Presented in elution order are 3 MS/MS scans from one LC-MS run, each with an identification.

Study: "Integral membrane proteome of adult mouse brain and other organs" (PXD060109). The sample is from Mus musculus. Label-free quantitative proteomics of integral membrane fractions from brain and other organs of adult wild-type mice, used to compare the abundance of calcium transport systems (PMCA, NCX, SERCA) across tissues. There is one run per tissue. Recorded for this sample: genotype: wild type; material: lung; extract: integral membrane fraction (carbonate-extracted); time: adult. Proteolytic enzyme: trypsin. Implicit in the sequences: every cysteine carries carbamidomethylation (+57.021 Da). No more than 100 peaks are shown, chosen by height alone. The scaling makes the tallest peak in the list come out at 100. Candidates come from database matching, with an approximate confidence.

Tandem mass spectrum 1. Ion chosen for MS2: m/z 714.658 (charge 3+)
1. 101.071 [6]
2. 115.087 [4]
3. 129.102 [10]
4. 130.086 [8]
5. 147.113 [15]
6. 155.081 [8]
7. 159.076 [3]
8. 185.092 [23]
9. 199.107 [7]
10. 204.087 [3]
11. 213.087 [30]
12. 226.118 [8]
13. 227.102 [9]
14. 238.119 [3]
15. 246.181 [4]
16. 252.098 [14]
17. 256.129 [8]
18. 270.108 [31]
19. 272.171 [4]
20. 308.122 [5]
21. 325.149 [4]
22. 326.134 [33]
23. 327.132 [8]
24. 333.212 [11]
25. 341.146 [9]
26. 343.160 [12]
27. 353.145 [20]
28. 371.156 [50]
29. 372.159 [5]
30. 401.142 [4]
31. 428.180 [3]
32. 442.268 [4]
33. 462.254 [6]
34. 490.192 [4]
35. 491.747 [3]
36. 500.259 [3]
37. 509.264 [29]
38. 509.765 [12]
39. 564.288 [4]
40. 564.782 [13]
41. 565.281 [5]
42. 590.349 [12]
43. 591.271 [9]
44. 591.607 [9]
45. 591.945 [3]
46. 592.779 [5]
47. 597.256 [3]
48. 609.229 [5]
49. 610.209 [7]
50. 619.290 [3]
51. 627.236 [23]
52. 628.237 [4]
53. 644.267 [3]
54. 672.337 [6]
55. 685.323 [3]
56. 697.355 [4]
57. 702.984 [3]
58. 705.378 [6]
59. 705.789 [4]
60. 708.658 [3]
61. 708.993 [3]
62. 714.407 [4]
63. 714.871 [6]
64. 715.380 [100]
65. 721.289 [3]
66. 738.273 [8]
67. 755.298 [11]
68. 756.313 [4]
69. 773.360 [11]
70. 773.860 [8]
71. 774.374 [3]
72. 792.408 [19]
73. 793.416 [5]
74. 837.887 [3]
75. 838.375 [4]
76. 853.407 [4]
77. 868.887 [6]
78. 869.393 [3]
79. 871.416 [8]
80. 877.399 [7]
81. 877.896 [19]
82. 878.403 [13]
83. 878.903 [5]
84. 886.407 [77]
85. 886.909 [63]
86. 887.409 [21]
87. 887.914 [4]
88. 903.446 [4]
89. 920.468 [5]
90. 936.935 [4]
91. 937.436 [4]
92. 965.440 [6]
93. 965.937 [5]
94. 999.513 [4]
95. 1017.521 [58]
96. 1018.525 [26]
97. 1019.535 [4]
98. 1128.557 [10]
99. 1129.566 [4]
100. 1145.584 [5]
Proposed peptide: DPGTPENGNDQPQSDKESVK [confident, 99%]
Monoisotopic mass: 2140.9509 Da
Source protein: Endomucin (Emcn, Q9R0H2)
Order not shown by the fragments: D1-P2, N7-D10
Fragment annotation: 147.113 (y1), 246.181 (y2), 333.212 (y3), 462.254 (y4), 590.349 (y5), 705.378 (y6), 792.408 (y7), 920.468 (y8), 1017.521 (y9), 509.264 (y9^2), 1145.584 (y10), 773.360 (y14^2), 837.887 (y15^2), 886.407 (y16^2), 936.935 (y17^2), 965.440 (y18^2), 213.087 (b2), 270.108 (b3), 371.156 (b4), 597.256 (b6), 129.102 (y1-H2O), 130.086 (y1-NH3), 903.446 (y8-NH3), 999.513 (y9-H2O), 500.259 (y9-H2O^2), 1128.557 (y10-NH3), 564.288 (y10-H2O^2), 564.782 (y10-NH3^2), 877.399 (y16-H2O^2), 877.896 (y16-NH3^2), 252.098 (b3-H2O), 353.145 (b4-H2O), 185.092 (a2), 343.160 (a4), 708.658 (precursor-H2O^3), 155.081 (PG internal), 159.076 (GT internal), 199.107 (TP internal), 226.118 (QP internal), 227.102 (PE internal), 238.119 (PGT-H2O internal), 256.129 (PGT internal), 341.146 (PEN internal), 401.142 (NGND internal), 428.180 (PQSD internal), 627.236 (PENGND internal), 101.071 (immonium Q), 372.159 (b4 isotope), 509.765 (y9^2 isotope), 565.281 (y10-NH3^2 isotope), 628.237 (PENGND internal isotope), 708.993 (precursor-H2O^3 isotope), 773.860 (y14^2 isotope), 793.416 (y7 isotope), 878.403 (y16-NH3^2 isotope), 878.903 (y16-NH3^2 2nd isotope), 886.909 (y16^2 isotope), 887.409 (y16^2 2nd isotope), 887.914 (y16^2 3rd isotope), 937.436 (y17^2 isotope), 965.937 (y18^2 isotope), 1018.525 (y9 isotope), 1019.535 (y9 2nd isotope), 1129.566 (y10-NH3 isotope)

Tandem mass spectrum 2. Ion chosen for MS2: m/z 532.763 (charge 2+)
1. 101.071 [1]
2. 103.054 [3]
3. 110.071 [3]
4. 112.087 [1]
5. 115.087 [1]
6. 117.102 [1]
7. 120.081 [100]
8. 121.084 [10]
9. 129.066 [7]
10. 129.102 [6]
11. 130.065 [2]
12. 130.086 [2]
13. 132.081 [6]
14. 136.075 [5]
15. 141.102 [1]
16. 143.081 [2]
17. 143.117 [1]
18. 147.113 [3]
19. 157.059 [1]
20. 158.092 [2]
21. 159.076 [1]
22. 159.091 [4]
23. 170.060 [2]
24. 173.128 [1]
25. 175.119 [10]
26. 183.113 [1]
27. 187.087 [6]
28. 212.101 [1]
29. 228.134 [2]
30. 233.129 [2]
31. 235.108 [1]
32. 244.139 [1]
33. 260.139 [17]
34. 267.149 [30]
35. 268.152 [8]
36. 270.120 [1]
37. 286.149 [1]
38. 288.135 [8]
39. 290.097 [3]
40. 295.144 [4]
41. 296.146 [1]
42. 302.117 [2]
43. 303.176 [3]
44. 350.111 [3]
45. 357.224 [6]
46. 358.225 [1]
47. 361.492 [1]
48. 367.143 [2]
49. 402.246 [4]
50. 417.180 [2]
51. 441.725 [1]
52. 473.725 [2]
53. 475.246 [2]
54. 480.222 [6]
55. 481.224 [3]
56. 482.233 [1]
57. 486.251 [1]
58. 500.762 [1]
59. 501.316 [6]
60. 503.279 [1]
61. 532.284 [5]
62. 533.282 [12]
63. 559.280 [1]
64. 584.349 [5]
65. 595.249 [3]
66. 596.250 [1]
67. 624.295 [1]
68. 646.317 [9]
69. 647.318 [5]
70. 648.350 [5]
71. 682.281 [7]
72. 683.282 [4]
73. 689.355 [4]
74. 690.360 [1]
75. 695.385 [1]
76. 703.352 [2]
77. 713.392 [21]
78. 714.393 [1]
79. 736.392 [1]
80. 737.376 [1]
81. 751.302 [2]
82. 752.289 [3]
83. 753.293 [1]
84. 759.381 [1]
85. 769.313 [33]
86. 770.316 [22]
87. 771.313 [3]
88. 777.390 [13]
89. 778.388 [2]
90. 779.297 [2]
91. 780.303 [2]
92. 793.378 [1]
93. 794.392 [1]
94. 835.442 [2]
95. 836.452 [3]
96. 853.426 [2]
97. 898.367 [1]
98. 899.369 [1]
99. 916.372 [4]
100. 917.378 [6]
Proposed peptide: TWEM(+15.99)VVQR [confident, 99%]
Monoisotopic mass: 1063.5121 Da
Order not shown by the fragments: T1-W2
Fragment annotation: 175.119 (y1), 303.176 (y2), 402.246 (y3), 501.316 (y4), 648.350 (y5), 777.390 (y6), 288.135 (b2), 417.180 (b3), 158.092 (y1-NH3), 286.149 (y2-NH3), 584.349 (y5-CH4SO), 713.392 (y6-CH4SO), 759.381 (y6-H2O), 473.725 (y7-NH3^2), 260.139 (a2), 500.762 (precursor-CH4SO^2), 101.071 (immonium Q), 112.087 (immonium R-NH3), 159.091 (immonium W), 714.393 (y6-CH4SO isotope), 778.388 (y6 isotope)

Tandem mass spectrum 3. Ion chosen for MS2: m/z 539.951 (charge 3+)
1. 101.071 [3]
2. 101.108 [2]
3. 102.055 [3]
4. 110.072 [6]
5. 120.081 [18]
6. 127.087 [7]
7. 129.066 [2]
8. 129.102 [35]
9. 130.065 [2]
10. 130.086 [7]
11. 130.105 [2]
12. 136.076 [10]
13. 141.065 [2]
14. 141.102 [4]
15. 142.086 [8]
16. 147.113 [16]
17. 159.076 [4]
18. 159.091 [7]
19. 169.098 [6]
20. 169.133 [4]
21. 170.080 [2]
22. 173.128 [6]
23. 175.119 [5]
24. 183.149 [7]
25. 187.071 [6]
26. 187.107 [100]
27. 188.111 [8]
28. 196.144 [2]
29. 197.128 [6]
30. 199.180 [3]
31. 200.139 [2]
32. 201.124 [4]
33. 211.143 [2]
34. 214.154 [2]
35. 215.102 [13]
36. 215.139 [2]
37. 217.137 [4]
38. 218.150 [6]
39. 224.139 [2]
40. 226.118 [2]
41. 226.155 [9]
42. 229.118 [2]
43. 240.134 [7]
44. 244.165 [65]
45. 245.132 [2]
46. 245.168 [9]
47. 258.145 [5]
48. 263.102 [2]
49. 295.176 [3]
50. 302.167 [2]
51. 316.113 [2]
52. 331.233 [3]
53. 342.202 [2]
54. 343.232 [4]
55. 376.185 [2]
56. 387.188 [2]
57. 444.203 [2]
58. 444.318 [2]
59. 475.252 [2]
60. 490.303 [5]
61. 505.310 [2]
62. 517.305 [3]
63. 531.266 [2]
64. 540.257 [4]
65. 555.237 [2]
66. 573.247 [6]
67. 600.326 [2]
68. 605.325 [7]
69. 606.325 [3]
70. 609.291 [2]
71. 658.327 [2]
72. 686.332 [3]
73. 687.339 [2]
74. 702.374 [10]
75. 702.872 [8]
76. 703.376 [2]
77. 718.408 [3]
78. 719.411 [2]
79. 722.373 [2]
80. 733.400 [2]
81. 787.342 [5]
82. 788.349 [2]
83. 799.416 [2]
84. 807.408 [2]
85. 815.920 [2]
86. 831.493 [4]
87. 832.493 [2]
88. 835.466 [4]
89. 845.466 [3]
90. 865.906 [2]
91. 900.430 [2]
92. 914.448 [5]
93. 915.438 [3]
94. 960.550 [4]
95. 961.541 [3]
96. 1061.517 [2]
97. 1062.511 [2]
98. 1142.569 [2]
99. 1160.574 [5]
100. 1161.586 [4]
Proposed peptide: DVGEEKELLDFVPK [confident, 99%]
Monoisotopic mass: 1616.8298 Da
Source protein: Ankyrin-1 (Ank1, Q02357)
Order not shown by the fragments: D1-V2, G3-K6
Fragment annotation: 147.113 (y1), 244.165 (y2), 343.232 (y3), 490.303 (y4), 605.325 (y5), 718.408 (y6), 831.493 (y7), 960.550 (y8), 702.374 (y12^2), 215.102 (b2), 787.342 (b7), 900.430 (b8), 129.102 (y1-H2O), 130.086 (y1-NH3), 226.155 (y2-H2O), 600.326 (y10-H2O^2), 187.107 (a2), 159.076 (GE-CO internal), 169.133 (VP-CO internal), 187.071 (GE internal), 197.128 (VP internal), 201.124 (LD-CO internal), 229.118 (LD internal), 240.134 (EK-H2O internal), 258.145 (EK internal), 263.102 (DF internal), 316.113 (GEE internal), 342.202 (LLD internal), 376.185 (LDF internal), 387.188 (EEK internal), 475.252 (LDFV internal), 101.108 (immonium K), 102.055 (immonium E), 120.081 (immonium F), 130.105 (y1-H2O isotope), 188.111 (a2 isotope), 245.168 (y2 isotope), 606.325 (y5 isotope), 702.872 (y12^2 isotope), 703.376 (y12^2 2nd isotope), 719.411 (y6 isotope), 788.349 (b7 isotope), 832.493 (y7 isotope)